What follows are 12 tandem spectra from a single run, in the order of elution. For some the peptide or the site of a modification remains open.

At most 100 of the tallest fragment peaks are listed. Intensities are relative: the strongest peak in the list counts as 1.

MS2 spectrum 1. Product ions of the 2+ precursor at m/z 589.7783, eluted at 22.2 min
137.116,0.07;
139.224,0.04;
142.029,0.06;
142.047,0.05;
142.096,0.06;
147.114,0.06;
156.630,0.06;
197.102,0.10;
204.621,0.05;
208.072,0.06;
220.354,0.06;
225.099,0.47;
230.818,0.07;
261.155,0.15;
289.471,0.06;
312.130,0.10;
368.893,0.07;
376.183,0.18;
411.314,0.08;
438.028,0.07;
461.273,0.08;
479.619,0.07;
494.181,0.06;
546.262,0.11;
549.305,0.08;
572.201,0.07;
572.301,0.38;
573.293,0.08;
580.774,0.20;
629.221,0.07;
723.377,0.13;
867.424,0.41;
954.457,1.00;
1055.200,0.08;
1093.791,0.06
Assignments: y5 = 549.305, y7 = 723.377, y9 = 867.424, y10 = 954.457, y11^2 = 546.262, b2 = 225.099, b3 = 312.130, a2 = 197.102, prec-18^2 = 580.774
Peptide candidates:
#1 SHSGSSSPSPSR[+6.0201], fairly high

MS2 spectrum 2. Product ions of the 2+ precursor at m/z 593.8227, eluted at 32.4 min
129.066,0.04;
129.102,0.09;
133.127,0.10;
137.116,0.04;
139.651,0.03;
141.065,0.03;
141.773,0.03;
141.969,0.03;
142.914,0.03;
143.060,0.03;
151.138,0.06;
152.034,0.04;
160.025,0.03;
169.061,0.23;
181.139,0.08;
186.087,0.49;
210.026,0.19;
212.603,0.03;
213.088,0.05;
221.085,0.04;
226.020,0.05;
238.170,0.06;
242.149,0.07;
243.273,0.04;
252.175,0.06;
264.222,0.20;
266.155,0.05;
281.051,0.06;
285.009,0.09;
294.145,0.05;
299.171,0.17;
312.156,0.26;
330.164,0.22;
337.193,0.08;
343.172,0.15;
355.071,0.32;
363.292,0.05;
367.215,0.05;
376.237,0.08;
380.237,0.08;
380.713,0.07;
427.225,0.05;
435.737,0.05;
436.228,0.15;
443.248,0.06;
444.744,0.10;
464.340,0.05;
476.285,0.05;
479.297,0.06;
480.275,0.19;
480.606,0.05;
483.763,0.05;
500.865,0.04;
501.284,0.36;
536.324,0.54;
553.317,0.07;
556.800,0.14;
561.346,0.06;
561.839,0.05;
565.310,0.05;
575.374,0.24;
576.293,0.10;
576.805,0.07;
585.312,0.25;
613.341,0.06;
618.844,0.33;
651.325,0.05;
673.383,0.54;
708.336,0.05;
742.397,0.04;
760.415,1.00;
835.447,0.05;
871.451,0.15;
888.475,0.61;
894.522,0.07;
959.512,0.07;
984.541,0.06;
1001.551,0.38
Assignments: y1 = 181.139, y2 = 252.175, y3 = 380.237, y4 = 479.297, y5 = 536.324, y6 = 673.383, y6^2 = 337.193, y7 = 760.415, y7^2 = 380.713, y8 = 888.475, y8^2 = 444.744, y9 = 1001.551, y9^2 = 501.284, y10^2 = 565.310, b2 = 186.087, b3 = 299.171, b4 = 427.225, b6 = 651.325, b7 = 708.336, y7-18 = 742.397, y8-17 = 871.451, y8-18^2 = 435.737, y8-17^2 = 436.228, y9-17 = 984.541, y10-17^2 = 556.800, b2-17 = 169.061, prec-17^2 = 585.312, internal QL = 242.149
Peptide candidates:
#1 GQLQSHGVQAR[+6.0201], high

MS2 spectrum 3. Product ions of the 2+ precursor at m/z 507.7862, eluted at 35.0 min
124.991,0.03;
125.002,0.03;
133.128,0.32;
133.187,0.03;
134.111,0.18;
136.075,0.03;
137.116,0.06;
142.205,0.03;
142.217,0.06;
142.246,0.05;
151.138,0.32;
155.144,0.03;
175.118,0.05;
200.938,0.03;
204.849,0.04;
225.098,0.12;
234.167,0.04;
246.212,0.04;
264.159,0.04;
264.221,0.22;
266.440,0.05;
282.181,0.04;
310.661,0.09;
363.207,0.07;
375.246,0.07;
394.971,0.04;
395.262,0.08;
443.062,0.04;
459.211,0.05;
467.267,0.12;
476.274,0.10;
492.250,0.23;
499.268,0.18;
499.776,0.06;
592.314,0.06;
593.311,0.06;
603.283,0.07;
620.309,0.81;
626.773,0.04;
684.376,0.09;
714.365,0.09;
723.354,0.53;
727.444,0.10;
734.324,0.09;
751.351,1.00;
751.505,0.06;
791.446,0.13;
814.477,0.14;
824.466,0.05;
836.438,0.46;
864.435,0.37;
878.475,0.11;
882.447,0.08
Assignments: y1 = 151.138, y2 = 264.221, y3 = 395.262, b2 = 234.167, b3 = 363.207, b4 = 492.250, b5 = 620.309, b5^2 = 310.661, b6 = 751.351, b7 = 864.435, y1-18 = 133.128, y1-17 = 134.111, y2-18 = 246.212, b5-17 = 603.283, b6-17 = 734.324, a5 = 592.314, a6 = 723.354, a7 = 836.438, prec-17^2 = 499.268
Peptide candidates:
#1 R[+6.0201]AEEQMLK[+4.0251], high

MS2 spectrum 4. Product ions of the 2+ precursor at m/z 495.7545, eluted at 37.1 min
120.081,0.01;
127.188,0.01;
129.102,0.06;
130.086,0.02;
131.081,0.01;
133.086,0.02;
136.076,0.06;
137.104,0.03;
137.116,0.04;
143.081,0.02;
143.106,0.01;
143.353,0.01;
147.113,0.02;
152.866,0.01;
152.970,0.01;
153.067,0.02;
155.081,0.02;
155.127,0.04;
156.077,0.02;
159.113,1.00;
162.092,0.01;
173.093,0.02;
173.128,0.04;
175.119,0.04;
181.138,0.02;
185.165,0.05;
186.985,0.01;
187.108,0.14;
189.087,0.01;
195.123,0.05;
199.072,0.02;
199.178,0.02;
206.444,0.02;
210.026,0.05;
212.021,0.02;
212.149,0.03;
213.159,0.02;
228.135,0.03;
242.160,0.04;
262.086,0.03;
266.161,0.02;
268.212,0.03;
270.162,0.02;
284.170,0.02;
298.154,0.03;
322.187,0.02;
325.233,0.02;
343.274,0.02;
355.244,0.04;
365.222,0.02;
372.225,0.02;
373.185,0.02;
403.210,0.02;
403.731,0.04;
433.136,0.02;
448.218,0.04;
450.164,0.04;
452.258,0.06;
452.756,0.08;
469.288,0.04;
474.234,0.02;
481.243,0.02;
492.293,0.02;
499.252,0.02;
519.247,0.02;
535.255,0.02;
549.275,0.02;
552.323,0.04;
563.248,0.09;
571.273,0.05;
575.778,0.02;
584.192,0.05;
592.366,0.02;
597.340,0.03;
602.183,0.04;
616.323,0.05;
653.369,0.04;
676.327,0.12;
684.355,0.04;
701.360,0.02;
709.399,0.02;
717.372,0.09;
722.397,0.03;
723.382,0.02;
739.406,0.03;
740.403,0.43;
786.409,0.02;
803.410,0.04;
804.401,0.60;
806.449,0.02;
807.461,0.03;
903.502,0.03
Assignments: y1 = 155.127, y2 = 242.160, y3 = 355.244, y4 = 469.288, y5 = 616.323, y6 = 717.372, y7 = 804.401, b2 = 187.108, y1-18 = 137.116, y4-17 = 452.258, y5-64 = 552.323, y6-64 = 653.369, y7-64 = 740.403, a2 = 159.113, internal ST = 189.087, internal NL = 228.135, internal M[+15.9949]N = 262.086, internal STM[+15.9949]N = 450.164
Peptide candidates:
#1 SVSTM[+15.9949]NLSK[+8.0142], high

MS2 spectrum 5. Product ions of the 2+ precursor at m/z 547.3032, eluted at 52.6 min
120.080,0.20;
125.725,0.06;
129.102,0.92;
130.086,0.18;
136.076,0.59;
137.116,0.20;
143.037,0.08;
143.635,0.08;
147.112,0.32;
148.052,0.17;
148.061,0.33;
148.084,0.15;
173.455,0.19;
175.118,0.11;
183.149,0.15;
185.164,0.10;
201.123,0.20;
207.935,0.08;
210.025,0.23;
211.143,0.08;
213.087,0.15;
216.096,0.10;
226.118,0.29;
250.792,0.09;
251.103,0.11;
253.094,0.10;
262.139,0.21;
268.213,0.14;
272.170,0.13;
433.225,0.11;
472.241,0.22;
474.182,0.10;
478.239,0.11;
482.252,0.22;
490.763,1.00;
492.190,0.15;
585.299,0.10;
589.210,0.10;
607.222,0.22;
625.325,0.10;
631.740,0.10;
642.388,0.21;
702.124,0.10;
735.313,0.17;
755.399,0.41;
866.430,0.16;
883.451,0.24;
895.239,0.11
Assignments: y2 = 268.213, y6 = 755.399, y7 = 883.451, y8^2 = 490.763, b2 = 211.143, y1-18 = 137.116, y7-17 = 866.430, y7-18^2 = 433.225, y8-17^2 = 482.252, a2 = 183.149
Peptide candidates:
#1 LPQTEQELK[+8.0142], high

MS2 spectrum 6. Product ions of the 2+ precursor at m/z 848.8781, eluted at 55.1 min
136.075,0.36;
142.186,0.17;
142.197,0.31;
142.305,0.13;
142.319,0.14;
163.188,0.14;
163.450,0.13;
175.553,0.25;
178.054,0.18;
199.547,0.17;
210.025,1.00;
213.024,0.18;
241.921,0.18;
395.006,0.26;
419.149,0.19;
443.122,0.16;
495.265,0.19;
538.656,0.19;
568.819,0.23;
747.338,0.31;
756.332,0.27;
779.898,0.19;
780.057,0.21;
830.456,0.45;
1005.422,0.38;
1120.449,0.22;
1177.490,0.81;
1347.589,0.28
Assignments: y4 = 495.265, y6 = 747.338, y8 = 1005.422, y9 = 1120.449, y10 = 1177.490, y12 = 1347.589, Imm-Y = 136.075
Peptide candidates:
#1 VSYGIGDEEHDQEGR[+6.0201], fairly high

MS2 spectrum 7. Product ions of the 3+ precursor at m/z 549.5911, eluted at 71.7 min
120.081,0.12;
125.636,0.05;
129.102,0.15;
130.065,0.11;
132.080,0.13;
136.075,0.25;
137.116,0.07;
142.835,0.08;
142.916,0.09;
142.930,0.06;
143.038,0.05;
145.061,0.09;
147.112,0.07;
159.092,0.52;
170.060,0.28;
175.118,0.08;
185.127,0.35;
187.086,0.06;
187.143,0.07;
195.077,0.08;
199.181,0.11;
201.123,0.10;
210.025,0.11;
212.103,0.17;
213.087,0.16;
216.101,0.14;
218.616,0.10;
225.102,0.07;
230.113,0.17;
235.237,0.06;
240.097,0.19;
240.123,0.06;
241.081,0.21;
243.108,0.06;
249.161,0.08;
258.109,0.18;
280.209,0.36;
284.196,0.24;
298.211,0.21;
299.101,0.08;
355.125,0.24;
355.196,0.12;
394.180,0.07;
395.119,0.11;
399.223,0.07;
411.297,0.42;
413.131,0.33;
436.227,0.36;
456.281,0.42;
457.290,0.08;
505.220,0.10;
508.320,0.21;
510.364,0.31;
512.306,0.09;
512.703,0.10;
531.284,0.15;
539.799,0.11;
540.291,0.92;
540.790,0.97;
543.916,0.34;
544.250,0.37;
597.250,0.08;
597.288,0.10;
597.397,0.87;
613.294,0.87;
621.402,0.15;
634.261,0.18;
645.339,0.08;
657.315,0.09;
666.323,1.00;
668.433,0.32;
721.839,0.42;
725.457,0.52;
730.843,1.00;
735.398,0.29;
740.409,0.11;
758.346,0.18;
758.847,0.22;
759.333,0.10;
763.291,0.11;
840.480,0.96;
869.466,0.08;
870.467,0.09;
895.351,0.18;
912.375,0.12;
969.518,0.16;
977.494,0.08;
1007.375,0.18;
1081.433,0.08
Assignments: y1 = 185.127, y3 = 436.227, y3^2 = 218.616, y5 = 735.398, y10^2 = 666.323, y11^2 = 730.843, b7 = 912.375, y10-18^2 = 657.315, y11-18^2 = 721.839, b7-17 = 895.351, b8-17 = 1081.433, prec-17^3 = 543.916, Imm-W = 159.092, prec-17^3+i = 544.250
Peptide candidates:
#1 WEAER[+10.0083]DDWLHNR[+10.0083], low

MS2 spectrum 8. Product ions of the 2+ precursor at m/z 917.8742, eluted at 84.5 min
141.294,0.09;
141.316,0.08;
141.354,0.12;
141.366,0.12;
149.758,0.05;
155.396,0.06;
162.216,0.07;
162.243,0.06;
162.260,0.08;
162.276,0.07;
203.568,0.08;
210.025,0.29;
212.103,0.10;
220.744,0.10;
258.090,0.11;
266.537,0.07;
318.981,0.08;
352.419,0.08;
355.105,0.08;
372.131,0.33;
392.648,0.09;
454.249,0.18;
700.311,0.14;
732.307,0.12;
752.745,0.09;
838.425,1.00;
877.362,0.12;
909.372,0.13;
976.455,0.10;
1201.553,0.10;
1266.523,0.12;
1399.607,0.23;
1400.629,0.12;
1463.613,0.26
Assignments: y3 = 454.249, y11 = 1463.613, y11^2 = 732.307, b2 = 258.090, b3 = 372.131, y11-64 = 1399.607, y11-64^2 = 700.311, b3-17 = 355.105
Peptide candidates:
#1 C[+57.0215]PNPTC[+57.0215]ENM[+15.9949]NFSWR[+6.0201], medium

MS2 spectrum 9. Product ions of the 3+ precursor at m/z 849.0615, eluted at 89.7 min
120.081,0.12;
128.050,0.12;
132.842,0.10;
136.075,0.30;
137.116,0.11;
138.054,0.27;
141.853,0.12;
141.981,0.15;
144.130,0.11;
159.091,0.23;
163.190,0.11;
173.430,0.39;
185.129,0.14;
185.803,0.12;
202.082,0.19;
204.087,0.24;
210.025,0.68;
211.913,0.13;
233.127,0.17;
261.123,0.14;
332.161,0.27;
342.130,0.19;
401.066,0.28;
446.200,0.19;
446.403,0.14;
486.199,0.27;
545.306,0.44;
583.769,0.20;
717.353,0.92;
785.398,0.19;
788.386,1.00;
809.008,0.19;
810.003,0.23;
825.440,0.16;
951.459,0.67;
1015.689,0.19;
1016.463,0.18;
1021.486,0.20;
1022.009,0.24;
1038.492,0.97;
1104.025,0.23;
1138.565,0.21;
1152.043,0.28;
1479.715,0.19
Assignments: y1 = 185.129, y4 = 545.306, y6 = 717.353, y7 = 788.386, y8 = 951.459, y9 = 1038.492, y19^2 = 1021.486, b4-18 = 486.199, internal PY-28 = 233.127, internal PY = 261.123, internal PYA = 332.161, internal PDE = 342.130, internal NPYA = 446.200, Imm-F = 120.081, Imm-Y = 136.075
Peptide candidates:
#1 ENPYANAGK[+8.0142]NPDEVSYAGDNFVR[+10.0083], fairly high

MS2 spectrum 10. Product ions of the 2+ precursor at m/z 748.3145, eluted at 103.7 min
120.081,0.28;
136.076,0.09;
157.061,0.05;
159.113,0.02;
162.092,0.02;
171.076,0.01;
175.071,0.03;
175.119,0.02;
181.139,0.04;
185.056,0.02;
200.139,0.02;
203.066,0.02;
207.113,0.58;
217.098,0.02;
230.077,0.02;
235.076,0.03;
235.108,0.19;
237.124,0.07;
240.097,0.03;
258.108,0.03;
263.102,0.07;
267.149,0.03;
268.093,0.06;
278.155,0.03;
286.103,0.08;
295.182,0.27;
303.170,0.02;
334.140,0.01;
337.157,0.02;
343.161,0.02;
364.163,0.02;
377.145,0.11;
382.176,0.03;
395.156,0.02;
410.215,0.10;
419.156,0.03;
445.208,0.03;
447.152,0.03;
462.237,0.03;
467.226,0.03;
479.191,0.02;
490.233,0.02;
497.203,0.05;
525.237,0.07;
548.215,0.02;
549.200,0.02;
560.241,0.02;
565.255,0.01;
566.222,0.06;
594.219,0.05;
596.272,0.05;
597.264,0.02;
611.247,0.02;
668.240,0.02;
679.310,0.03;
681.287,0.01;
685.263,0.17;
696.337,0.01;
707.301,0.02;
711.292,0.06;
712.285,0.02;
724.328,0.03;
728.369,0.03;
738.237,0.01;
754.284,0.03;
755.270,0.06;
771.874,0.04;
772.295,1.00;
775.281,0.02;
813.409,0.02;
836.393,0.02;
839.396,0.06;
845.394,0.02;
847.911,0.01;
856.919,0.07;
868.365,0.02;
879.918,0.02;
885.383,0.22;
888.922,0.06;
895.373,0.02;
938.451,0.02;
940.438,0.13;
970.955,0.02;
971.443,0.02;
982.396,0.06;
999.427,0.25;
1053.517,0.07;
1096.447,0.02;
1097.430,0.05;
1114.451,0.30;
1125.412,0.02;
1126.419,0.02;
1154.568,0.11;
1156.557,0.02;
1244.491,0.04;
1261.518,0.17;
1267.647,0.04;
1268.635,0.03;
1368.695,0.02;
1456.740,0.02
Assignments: y1 = 181.139, y2 = 295.182, y4 = 525.237, y5 = 685.263, y6 = 772.295, y7 = 885.383, y8 = 999.427, y9 = 1114.451, y10 = 1261.518, b2 = 235.108, b3 = 382.176, b4 = 497.203, b5 = 611.247, b6 = 724.328, y2-17 = 278.155, y5-17 = 668.240, y6-18 = 754.284, y6-17 = 755.270, y8-17 = 982.396, y9-18 = 1096.447, y9-17 = 1097.430, y10-17 = 1244.491, b2-18 = 217.098, b3-18 = 364.163, b4-18 = 479.191, b5-17 = 594.219, b6-17 = 707.301, a2 = 207.113, a6 = 696.337, internal DN = 230.077, internal FD = 263.102, internal DNI = 343.161, internal FDN = 377.145, internal FDNI = 490.233, Imm-F = 120.081
Peptide candidates:
#1 SFFDNISC[+57.0215]DDNR[+6.0201], high

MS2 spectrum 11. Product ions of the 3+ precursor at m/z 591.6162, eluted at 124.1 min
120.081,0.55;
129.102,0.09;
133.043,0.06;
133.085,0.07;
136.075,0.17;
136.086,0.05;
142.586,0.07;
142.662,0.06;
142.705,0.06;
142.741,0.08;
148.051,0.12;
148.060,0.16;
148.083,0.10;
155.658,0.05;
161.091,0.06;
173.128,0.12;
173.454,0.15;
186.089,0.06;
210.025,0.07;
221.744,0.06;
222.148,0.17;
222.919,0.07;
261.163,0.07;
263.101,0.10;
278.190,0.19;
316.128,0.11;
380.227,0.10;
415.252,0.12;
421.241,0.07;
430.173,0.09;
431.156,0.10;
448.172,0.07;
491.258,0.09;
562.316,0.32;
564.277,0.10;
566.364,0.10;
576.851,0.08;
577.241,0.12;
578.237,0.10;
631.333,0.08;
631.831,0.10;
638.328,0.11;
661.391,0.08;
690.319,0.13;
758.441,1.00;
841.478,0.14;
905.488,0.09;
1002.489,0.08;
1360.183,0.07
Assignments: y2 = 278.190, y3 = 415.252, y4 = 562.316, y5 = 661.391, y6 = 758.441, y7 = 905.488, b2 = 186.089, y2-17 = 261.163, y7-64 = 841.478, b3-17 = 316.128, b4-18 = 430.173, b4-17 = 431.156, b5-18 = 577.241, b6-18 = 690.319, internal FD = 263.101, Imm-F = 120.081, Imm-C(cam) = 133.043
Peptide candidates:
#1 QGFDFLC[+57.0215]M[+15.9949]PVFHPR[+6.0201], high

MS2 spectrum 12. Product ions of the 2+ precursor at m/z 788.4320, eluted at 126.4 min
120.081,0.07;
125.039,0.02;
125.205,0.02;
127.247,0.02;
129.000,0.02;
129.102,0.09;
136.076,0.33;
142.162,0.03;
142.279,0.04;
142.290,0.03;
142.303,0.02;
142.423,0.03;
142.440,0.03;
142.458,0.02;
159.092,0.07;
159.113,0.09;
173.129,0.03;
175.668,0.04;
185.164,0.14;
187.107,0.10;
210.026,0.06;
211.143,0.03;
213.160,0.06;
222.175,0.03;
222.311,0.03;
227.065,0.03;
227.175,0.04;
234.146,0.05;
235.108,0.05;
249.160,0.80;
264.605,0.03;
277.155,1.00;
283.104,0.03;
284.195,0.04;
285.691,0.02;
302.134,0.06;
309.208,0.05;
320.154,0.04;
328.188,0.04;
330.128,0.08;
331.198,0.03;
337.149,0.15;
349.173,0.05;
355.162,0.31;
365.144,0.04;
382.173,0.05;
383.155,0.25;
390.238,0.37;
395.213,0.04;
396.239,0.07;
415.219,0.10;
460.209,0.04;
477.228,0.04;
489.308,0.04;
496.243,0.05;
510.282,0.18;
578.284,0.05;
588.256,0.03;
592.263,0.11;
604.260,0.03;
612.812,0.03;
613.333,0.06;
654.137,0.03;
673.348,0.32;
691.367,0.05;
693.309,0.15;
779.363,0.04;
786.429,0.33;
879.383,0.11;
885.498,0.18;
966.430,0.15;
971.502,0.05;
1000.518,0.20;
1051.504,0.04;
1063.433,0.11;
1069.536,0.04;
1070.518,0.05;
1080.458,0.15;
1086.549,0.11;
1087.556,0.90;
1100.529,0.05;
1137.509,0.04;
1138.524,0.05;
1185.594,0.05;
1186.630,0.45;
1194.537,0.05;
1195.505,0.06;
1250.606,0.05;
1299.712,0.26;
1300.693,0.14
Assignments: y2 = 222.175, y3 = 309.208, y4 = 396.239, y5 = 510.282, y6 = 673.348, y7 = 786.429, y8 = 885.498, y9 = 1000.518, y10 = 1087.556, y11 = 1186.630, y12 = 1299.712, b2 = 277.155, b3 = 390.238, b4 = 489.308, b6 = 691.367, a2 = 249.160, internal VS-28 = 159.113, internal LV-28 = 185.164, internal VS = 187.107, internal LV = 213.160, internal VSD = 302.134, internal DVL = 328.188, internal YNS = 365.144, internal LVSD = 415.219, Imm-Y = 136.076
Peptide candidates:
#1 LYLVSDVLYNSSAK[+4.0251], high

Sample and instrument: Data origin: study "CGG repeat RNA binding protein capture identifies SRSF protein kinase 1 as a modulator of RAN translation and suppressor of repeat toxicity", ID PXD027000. The sample analysed here came from Homo sapiens. The study captures proteins bound to CGG repeat RNA inside cells to find regulators of repeat-associated non-AUG (RAN) translation in FXTAS. HEK293T cells were SILAC-labelled, with light cells expressing a PP7-tagged AUG-nLuc control RNA, medium cells a CGG100 repeat RNA and heavy cells a GGGGCC70 repeat RNA. Tagged RNAs were pulled down via FLAG-tagged PP7 coat protein under basal conditions or after thapsigargin-induced stress, in two independent experiments. Sample details: strain: HEK293T; material: cells; extract: FLAG pull-down of PP7-tagged RNA. Proteins were digested with trypsin. The instrument was Orbitrap Fusion, and the fragmentation method was HCD.